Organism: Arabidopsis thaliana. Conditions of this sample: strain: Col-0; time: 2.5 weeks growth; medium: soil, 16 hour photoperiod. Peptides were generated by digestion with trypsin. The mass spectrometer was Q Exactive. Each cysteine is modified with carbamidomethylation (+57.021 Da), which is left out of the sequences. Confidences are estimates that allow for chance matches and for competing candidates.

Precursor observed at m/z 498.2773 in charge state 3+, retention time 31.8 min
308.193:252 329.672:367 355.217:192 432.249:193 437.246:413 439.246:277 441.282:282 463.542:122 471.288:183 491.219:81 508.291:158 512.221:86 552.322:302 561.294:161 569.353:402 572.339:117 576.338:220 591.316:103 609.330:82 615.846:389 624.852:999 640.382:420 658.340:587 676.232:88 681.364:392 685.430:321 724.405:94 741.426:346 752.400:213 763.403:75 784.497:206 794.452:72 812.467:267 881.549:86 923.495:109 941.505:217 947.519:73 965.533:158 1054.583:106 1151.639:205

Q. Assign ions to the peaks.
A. 552.322 -> b5, 609.330 -> internal PPLEAT, 615.846 -> y12-H2O++, 624.852 -> y12++, 640.382 -> y6, 681.364 -> b6, 724.405 -> y7-NH3, 741.426 -> y7, 752.400 -> b7, 794.452 -> y8-H2O, 812.467 -> y8, 923.495 -> y9-H2O, 941.505 -> y9, 1054.583 -> y10, 1151.639 -> y11

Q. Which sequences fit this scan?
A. PFPPLEATATLAHK [99%]